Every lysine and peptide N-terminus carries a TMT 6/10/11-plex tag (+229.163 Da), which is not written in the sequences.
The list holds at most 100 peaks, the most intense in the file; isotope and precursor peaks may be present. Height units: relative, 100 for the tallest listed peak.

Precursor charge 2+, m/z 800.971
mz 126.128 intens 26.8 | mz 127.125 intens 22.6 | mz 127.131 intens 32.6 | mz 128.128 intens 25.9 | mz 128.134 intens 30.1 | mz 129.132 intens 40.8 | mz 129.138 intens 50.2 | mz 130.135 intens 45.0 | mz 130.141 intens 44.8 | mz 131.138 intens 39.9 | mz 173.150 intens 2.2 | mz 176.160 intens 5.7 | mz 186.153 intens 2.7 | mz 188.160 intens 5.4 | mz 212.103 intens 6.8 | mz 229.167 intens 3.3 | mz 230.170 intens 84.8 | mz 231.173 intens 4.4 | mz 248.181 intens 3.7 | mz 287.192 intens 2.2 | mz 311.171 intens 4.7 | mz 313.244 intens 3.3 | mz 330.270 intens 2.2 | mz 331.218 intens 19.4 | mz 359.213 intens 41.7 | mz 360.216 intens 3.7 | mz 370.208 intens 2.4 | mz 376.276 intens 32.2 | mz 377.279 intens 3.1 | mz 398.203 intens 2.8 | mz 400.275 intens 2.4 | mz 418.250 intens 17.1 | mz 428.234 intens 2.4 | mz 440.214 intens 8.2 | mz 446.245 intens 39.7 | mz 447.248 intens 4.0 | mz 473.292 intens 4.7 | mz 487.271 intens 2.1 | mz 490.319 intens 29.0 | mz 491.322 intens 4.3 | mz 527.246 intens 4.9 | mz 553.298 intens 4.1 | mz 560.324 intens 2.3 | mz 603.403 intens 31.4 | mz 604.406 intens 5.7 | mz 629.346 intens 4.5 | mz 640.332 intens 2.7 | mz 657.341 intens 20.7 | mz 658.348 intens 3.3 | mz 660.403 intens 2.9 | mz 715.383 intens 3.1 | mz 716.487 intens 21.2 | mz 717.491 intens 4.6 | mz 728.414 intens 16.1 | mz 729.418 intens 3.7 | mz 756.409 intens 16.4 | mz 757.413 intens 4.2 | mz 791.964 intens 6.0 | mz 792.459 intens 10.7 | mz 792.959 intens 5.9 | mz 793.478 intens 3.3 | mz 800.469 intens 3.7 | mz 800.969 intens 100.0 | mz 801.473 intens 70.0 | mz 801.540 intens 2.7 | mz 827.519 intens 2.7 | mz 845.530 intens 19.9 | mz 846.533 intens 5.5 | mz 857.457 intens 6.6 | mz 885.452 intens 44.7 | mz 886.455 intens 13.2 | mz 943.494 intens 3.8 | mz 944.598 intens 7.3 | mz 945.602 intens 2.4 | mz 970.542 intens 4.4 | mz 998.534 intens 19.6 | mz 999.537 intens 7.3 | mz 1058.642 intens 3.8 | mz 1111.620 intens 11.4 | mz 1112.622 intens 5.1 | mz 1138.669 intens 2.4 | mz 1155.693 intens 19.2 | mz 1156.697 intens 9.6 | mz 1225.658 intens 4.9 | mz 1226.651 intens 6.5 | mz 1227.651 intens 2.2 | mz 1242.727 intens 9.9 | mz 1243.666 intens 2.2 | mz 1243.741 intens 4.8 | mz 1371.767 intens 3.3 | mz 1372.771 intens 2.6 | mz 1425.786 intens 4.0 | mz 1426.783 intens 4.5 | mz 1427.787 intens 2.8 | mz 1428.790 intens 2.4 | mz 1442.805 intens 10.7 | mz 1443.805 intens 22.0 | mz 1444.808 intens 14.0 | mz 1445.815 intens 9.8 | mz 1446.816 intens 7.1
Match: ESPNVEILNK
Match confidence: 0.99
Next best: -
Formula: C65[13C]8H123N15[15N]2O22
Bonds covered: 9 of 9
Species: Drosophila melanogaster
Annotation: 126.128 = reporter ion; 127.125 = reporter ion; 127.131 = reporter ion; 128.128 = reporter ion; 128.134 = reporter ion; 129.132 = reporter ion; 129.138 = reporter ion; 130.135 = reporter ion; 130.141 = reporter ion; 131.138 = reporter ion; 212.103 = internal PN; 230.170 = whole tag; 231.173 = whole tag isotope; 311.171 = internal PNV; 331.218 = a_1+; 359.213 = b_1+; 360.216 = b_1+ isotope; 376.276 = y_1+; 377.279 = y_1+ isotope; 398.203 = internal SPNV; 418.250 = a_2+; 428.234 = b_2-H2O+; 440.214 = internal PNVE; 446.245 = b_2+; 447.248 = b_2+ isotope; 473.292 = y_2-NH3+; 490.319 = y_2+; 491.322 = y_2+ isotope; 553.298 = internal PNVEI; 603.403 = y_3+; 604.406 = y_3+ isotope; 629.346 = a_4+; 657.341 = b_4+; 658.348 = b_4+ isotope; 716.487 = y_4+; 717.491 = y_4+ isotope; 728.414 = a_5+; 729.418 = a_5+ isotope; 756.409 = b_5+; 757.413 = b_5+ isotope; 791.964 = precursor-H2O++; 792.459 = precursor-NH3++; 792.959 = precursor-NH3++ isotope; 800.969 = precursor++; 801.473 = precursor++ isotope; 827.519 = y_5-H2O+; 845.530 = y_5+; 846.533 = y_5+ isotope; 857.457 = a_6+; 885.452 = b_6+; 886.455 = b_6+ isotope; 944.598 = y_6+; 945.602 = y_6+ isotope; 970.542 = a_7+; 998.534 = b_7+; 999.537 = b_7+ isotope; 1058.642 = y_7+; 1111.620 = b_8+; 1112.622 = b_8+ isotope; 1138.669 = y_8-NH3+; 1155.693 = y_8+; 1156.697 = y_8+ isotope; 1225.658 = b_9+; 1226.651 = b_9+ isotope; 1227.651 = b_9+ 2nd isotope; 1242.727 = y_9+; 1243.741 = y_9+ isotope

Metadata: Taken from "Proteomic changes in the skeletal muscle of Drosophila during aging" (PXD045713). Taxon: Drosophila melanogaster. Experimental condition: run type: fraction series; strain: w1118; material: thorax (skeletal muscle), male; mixed conditions: age 1 week and 8 weeks; fraction: 13. Digestion enzyme: trypsin. Fragmentation was carried out by HCD, with Orbitrap Fusion as the instrument.